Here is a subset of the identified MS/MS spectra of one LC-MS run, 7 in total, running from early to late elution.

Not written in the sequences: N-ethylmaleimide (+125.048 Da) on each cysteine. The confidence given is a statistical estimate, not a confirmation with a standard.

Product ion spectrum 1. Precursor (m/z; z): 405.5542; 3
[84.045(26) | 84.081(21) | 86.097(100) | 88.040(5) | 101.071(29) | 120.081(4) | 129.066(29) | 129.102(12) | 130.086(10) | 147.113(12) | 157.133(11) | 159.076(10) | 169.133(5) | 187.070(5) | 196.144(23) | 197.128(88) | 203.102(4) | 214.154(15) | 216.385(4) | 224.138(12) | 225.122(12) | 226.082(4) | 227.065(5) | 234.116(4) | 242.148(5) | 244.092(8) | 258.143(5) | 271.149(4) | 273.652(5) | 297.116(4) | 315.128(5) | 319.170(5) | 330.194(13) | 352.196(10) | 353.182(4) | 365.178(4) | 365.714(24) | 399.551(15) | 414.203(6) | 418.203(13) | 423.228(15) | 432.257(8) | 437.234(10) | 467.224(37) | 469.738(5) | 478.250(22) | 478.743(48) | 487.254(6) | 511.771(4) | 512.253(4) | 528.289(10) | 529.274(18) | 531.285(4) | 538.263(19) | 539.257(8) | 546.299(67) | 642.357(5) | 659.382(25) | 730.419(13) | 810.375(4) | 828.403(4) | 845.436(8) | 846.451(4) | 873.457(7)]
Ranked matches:
#1 QIQDAINREK | secure
Bonds covered: 7 of 9
Protein's organism: Rattus norvegicus
Neutral mass: 1213.641 Da
Peak labels:
ion	m/z
imm. E-H2O	84.045
imm. K-NH3	84.081
imm. L/I	86.097
imm. D	88.040
a1	101.071
y1-H2O	129.102
y1-NH3	130.086
y1	147.113
internal-DA-CO	159.076
internal-DA	187.070
a2	214.154
b2-H2O	224.138
b2-NH3	225.122
b2	242.148
internal-QD	244.092
y2-H2O	258.143
internal-NR	271.149
y4++	273.652
internal-QDA	315.128
y5++	330.194
b3-H2O	352.196
b3-NH3	353.182
y6++	365.714
parent-H2O+++	399.551
y7++	423.228
y3	432.257
b4-H2O	467.224
y8-H2O++	478.250
y8-NH3++	478.743
y8++	487.254
y4-H2O	528.289
y4-NH3	529.274
b5-H2O	538.263
y4	546.299
y5-NH3	642.357
y5	659.382
y6	730.419
y7	845.436

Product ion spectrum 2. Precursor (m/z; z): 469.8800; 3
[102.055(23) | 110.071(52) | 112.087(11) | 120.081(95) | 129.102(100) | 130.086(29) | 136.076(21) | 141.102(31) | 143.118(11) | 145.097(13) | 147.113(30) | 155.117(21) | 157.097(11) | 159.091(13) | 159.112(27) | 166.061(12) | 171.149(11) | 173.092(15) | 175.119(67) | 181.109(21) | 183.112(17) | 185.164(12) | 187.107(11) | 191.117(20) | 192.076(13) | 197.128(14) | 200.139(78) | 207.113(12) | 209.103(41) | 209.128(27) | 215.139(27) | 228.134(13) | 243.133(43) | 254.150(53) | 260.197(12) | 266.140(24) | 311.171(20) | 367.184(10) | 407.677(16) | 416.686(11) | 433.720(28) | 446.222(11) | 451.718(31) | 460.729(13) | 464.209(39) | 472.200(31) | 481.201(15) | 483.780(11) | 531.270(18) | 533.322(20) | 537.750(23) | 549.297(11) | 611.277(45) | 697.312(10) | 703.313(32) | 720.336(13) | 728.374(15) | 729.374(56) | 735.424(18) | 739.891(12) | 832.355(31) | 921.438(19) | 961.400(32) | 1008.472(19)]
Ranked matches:
#1 M[Oxidation]SVIEEGDCKR | secure
Bonds covered: 6 of 10
Protein's organism: Rattus norvegicus
Neutral mass: 1406.618 Da
Peak labels:
ion	m/z
imm. E	102.055
imm. R-NH3	112.087
y1	175.119
y3++	266.140
y6-H2O++	407.677
y6++	416.686
parent-NH3+++	464.209
y7-H2O++	472.200
y7++	481.201
y3	531.270
y8++	537.750
y5	703.313
y6	832.355
y7	961.400

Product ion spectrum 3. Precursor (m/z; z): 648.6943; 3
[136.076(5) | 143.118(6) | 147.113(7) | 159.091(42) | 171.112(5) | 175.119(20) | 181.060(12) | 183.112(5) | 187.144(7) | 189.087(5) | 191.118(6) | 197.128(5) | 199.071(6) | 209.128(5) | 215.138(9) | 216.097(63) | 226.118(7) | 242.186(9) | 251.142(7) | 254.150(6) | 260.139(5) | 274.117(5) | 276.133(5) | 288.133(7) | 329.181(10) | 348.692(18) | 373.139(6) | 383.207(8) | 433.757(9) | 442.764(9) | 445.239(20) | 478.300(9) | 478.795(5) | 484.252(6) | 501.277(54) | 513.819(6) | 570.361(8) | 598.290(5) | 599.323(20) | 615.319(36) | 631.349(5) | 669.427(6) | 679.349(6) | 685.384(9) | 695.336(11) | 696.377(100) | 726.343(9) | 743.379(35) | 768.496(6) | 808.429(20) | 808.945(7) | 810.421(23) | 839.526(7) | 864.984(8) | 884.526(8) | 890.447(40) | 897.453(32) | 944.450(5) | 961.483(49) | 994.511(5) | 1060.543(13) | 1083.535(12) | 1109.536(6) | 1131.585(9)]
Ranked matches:
#1 SQLKIDKAVAFQNPQTR | secure
Bonds covered: 12 of 16
Protein's organism: Rattus norvegicus
Neutral mass: 1943.061 Da
Peak labels:
ion	m/z
internal-AV-CO	143.118
internal-AV	171.112
y1	175.119
b2-NH3	199.071
b2	216.097
internal-PQ	226.118
internal-LK	242.186
y4++	251.142
internal-FQ	276.133
b3	329.181
b8-H2O++	433.757
b8++	442.764
y4-NH3	484.252
y4	501.277
b5	570.361
y5-NH3	598.290
y5	615.319
y12-NH3++	679.349
b6	685.384
y6	743.379
y15++	864.984
b8	884.526
y7	890.447
y8-NH3	944.450
y8	961.483
y9	1060.543
y10	1131.585
Likely co-fragmented peptide: ITWSNPPAQGAR/2 at m/z 649.34, with b2 215.138, y6 599.323, y7 696.377, y8 810.421, y9 897.453, y10 1083.535

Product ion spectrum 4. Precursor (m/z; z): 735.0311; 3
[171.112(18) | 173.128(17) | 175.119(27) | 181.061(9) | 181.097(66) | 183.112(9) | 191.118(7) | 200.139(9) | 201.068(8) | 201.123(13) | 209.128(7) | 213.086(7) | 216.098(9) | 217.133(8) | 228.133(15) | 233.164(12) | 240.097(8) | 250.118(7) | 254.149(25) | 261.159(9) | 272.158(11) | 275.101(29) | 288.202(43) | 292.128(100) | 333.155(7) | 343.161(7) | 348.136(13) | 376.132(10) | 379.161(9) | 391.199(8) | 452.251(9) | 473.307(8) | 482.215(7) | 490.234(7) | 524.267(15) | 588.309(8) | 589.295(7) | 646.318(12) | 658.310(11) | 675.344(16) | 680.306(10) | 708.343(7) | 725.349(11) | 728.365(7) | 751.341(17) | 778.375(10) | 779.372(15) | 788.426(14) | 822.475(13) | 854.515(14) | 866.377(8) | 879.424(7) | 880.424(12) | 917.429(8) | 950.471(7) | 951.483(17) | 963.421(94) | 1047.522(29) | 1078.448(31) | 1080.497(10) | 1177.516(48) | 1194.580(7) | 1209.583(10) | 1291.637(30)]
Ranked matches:
#1 AVTVYTNYPFPGEAFNREK | probable
Bonds covered: 6 of 18
Protein's organism: Rattus norvegicus
Neutral mass: 2202.071 Da
Peak labels:
ion	m/z
b2	171.112
b3-H2O	254.149
b3	272.158
y9++	524.267
y10-NH3++	589.295
y11++	646.318
y5-H2O	675.344
y8	950.471
y9	1047.522
y10	1194.580
y11	1291.637
Likely co-fragmented peptide: YQVDPDACFSAK/2 at m/z 734.82, with b2 292.128, b3 391.199, y4 452.251, y5 680.306, y6 751.341, y8 963.421, y9 1078.448, y10 1177.516

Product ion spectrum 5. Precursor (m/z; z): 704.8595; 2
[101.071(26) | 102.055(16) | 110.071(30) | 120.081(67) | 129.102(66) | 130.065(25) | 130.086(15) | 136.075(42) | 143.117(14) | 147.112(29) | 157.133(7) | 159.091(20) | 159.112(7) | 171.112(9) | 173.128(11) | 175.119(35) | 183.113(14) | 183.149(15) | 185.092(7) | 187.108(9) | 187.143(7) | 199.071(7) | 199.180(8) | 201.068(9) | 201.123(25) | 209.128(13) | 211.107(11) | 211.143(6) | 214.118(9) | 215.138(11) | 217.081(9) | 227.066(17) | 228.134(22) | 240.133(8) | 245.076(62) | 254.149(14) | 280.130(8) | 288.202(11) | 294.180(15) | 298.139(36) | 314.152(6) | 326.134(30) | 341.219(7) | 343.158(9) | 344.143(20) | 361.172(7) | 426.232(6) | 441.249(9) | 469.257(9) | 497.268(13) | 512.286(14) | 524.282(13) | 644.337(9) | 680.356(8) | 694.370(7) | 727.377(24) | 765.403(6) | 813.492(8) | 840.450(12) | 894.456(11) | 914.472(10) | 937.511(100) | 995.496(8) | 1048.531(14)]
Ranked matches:
#1 EDVQPLSQAFFK | secure
Bonds covered: 9 of 11
Neutral mass: 1407.704 Da
Peak labels:
ion	m/z
imm. Q	101.071
a1	102.055
imm. F	120.081
y1-H2O	129.102
y1-NH3	130.086
y1	147.112
internal-LS-CO	173.128
internal-LS-H2O	183.113
internal-PL-CO	183.149
internal-LS	201.123
internal-PL	211.143
a2	217.081
b2-H2O	227.066
internal-VQ	228.134
b2	245.076
y2	294.180
b3-H2O	326.134
internal-DVQ	343.158
b3	344.143
internal-QPLS	426.232
y3	441.249
y8++	469.257
internal-PLSQA	497.268
y4	512.286
y9-H2O++	524.282
internal-PLSQAF	644.337
y6	727.377
y7	840.450
y8	937.511
y9-NH3	1048.531

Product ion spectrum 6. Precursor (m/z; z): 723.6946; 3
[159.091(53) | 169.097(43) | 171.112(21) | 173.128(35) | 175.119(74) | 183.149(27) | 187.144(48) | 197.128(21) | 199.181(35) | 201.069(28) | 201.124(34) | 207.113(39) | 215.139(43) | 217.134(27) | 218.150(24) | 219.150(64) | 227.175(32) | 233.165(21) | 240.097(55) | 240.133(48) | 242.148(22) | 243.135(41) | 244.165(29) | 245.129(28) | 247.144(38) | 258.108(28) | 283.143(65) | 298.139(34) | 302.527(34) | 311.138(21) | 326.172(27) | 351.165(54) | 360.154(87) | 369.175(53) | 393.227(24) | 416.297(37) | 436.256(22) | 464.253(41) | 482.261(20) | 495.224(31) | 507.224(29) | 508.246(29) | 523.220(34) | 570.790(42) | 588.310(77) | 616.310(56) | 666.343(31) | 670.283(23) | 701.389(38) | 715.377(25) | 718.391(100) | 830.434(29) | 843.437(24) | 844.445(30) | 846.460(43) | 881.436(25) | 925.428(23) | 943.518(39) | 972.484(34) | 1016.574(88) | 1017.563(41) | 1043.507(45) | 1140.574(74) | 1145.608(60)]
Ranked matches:
#1 FVFPFDYLPAEQVCAVAK | probable
Bonds covered: 8 of 17
Protein's organism: Rattus norvegicus
Neutral mass: 2168.062 Da
Peak labels:
ion	m/z
y2-NH3	201.124
y2	218.150
a2	219.150
b2	247.144
y10++	570.790
y5	616.310
y6	715.377
y7	843.437
y8	972.484
y9	1043.507
y10	1140.574

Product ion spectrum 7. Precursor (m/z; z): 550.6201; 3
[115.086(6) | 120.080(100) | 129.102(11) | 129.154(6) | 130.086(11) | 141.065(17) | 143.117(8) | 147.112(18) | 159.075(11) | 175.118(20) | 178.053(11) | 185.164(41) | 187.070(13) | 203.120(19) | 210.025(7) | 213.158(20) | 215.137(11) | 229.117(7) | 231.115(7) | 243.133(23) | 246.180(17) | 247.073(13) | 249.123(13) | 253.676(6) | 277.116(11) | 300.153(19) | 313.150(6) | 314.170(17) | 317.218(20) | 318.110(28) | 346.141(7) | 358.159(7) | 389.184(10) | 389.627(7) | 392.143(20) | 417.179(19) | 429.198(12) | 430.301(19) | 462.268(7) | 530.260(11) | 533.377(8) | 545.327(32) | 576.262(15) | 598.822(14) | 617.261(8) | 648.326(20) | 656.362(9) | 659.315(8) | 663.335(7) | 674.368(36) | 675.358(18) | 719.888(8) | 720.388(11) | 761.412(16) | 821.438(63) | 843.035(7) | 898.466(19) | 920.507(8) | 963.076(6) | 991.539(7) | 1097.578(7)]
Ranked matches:
#1 ADMVIEAVFEDLAVK | secure
Bonds covered: 13 of 14
Protein's organism: Rattus norvegicus
Neutral mass: 1648.838 Da
Peak labels:
ion	m/z
imm. F	120.080
y1-H2O	129.102
y1-NH3	130.086
y1	147.112
a2	159.075
internal-VI-CO	185.164
b2	187.070
internal-MV-CO	203.120
internal-VI	213.158
internal-IE-CO	215.137
internal-DL	229.117
internal-MV	231.115
internal-IE	243.133
y2	246.180
internal-DM	247.073
internal-FE-CO	249.123
internal-FE	277.116
internal-EAV	300.153
internal-IEA	314.170
y3	317.218
b3	318.110
internal-DMV	346.141
internal-EDL	358.159
a4	389.184
internal-FED	392.143
b4	417.179
internal-EDLA	429.198
y4	430.301
b5	530.260
y5	545.327
y6-H2O	656.362
y6	674.368
y7	821.438
y8	920.507
y9	991.539

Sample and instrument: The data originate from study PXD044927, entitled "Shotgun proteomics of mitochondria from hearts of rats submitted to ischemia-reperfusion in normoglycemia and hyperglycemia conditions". Taxon: Rattus norvegicus. Study of how hyperglycemia affects heart sensitivity to ischemia-reperfusion. Isolated rat hearts were perfused ex vivo with normoglycemic or hyperglycemic Krebs-Henseleit buffer and submitted to ischemia-reperfusion, and cardiac mitochondria were analysed by label-free shotgun proteomics. Conditions of this sample: material: cardiac mitochondria; treatment: ex vivo ischemia-reperfusion; medium: hyperglycemic Krebs-Henseleit buffer. Protein digestion was performed with trypsin. Analysis was carried out on Q Exactive HF.